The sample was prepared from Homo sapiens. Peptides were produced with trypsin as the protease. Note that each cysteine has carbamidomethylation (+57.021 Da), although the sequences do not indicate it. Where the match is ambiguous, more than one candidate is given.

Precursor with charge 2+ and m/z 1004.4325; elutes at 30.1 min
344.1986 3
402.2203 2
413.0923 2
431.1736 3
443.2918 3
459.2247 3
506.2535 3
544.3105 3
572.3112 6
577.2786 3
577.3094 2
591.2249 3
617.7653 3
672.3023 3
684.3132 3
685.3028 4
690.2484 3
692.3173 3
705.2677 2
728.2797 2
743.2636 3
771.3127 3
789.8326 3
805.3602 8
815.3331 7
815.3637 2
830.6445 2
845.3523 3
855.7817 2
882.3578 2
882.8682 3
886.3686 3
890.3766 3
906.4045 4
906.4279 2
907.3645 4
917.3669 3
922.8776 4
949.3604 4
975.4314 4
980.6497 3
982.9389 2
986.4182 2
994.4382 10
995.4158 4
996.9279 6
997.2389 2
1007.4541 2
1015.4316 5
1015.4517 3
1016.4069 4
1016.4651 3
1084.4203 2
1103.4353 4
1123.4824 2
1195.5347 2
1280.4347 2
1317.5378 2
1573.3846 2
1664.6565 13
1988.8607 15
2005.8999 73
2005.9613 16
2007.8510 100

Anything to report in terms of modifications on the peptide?
Yes, the peptide bears phosphorylation on Y6.

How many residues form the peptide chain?
It contains 17 residues.

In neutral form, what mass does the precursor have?
2006.850 Da [(m/z − 1.00728) × 2].

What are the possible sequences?
LMVVEY[+79.9663]AESTNNCQAAK [secure]

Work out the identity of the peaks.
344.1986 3 b3
402.2203 2 ?
413.0923 2 ?
431.1736 3 ?
443.2918 3 ?
459.2247 3 ?
506.2535 3 ?
544.3105 3 a5
572.3112 6 b5
577.2786 3 y5
577.3094 2 ?
591.2249 3 ?
617.7653 3 ?
672.3023 3 ?
684.3132 3 ?
685.3028 4 ?
690.2484 3 ?
692.3173 3 ?
705.2677 2 ?
728.2797 2 ?
743.2636 3 ?
771.3127 3 ?
789.8326 3 ?
805.3602 8 y7
815.3331 7 b6
815.3637 2 ?
830.6445 2 ?
845.3523 3 ?
855.7817 2 ?
882.3578 2 y15(2+)
882.8682 3 ?
886.3686 3 b7
890.3766 3 ?
906.4045 4 y8
906.4279 2 ?
907.3645 4 ?
917.3669 3 ?
922.8776 4 ?
949.3604 4 ?
975.4314 4 y9-18
980.6497 3 ?
982.9389 2 ?
986.4182 2 ?
994.4382 10 ?
995.4158 4 p-18(2+)
996.9279 6 ?
997.2389 2 ?
1007.4541 2 ?
1015.4316 5 b8
1015.4517 3 ?
1016.4069 4 ?
1016.4651 3 ?
1084.4203 2 ?
1103.4353 4 ?
1123.4824 2 ?
1195.5347 2 ?
1280.4347 2 ?
1317.5378 2 b11
1573.3846 2 ?
1664.6565 13 y14
1988.8607 15 ?
2005.8999 73 ?
2005.9613 16 ?
2007.8510 100 p

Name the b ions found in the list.
b3, b5, b6, b7, b8 and b11.

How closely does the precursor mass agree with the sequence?
The error is +1.3 ppm relative to the theoretical m/z of 1004.4312.

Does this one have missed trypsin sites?
No.

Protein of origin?
Pogo transposable element with KRAB domain (POGK, Q9P215), residues 206 to 222.